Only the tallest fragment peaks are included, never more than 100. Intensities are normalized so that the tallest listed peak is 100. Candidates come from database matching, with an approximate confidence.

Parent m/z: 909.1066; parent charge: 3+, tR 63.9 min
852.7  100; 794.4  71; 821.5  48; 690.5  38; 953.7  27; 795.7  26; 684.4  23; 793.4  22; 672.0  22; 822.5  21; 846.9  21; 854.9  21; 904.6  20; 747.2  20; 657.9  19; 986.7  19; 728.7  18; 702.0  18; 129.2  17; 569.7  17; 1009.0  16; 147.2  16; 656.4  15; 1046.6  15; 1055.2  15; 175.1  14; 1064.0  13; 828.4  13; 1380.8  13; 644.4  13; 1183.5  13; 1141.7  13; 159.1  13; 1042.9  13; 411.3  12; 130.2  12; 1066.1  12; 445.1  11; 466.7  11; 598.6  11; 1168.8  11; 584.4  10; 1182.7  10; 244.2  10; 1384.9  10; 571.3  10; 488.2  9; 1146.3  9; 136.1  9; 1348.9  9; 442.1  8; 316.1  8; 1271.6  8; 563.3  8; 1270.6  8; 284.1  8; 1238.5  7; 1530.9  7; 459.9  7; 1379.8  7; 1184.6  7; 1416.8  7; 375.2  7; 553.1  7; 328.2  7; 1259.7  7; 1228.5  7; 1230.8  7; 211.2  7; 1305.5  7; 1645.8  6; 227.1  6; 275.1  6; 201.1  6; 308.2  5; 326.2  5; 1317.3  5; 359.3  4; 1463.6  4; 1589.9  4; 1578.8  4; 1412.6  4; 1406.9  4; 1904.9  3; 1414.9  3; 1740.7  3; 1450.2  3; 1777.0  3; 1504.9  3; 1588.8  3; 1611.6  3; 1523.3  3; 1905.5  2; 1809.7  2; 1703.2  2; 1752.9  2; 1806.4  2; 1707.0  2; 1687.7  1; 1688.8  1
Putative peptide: RSGAQAIHPGYGFLSENTEFAELCK 98%
Mods: none | Formula: C120H181N33O38S | Monoisotopic mass: 2724.2966 Da | Precursor error: +0.5 ppm | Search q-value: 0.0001 | Order taken from the database: R1-S2, G3-A6, E16-F20, A21-L23
Interpreted peaks:
m/z 794.4: y14++
m/z 821.5: b8
m/z 684.4: b7
m/z 793.4: a8
m/z 672.0: b13++
m/z 822.5: b8 isotope
m/z 904.6: y16++
m/z 728.7: b14++
m/z 129.2: a1 or y1-H2O
m/z 569.7: b11++
m/z 147.2: y1
m/z 656.4: a7
m/z 828.4: y23+++
m/z 1183.5: y10
m/z 411.3: b8++
m/z 598.6: b12++
m/z 1168.8: y21-H2O++
m/z 244.2: b2
m/z 571.3: b6
m/z 488.2: b10++
m/z 136.1: Y immonium
m/z 563.3: y5
m/z 1270.6: y11
m/z 1238.5: b23++
m/z 1530.9: y13
m/z 459.9: b9++
m/z 1184.6: y10 isotope
m/z 227.1: b2-NH3
m/z 1904.9: y17

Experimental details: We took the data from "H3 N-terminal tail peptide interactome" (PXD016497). The specimen is from Xenopus laevis. Digestion was done with trypsin. How were the spectra acquired? On Orbitrap Fusion, using HCD. Low-resolution MS/MS; allow 0.5 m/z on fragment masses.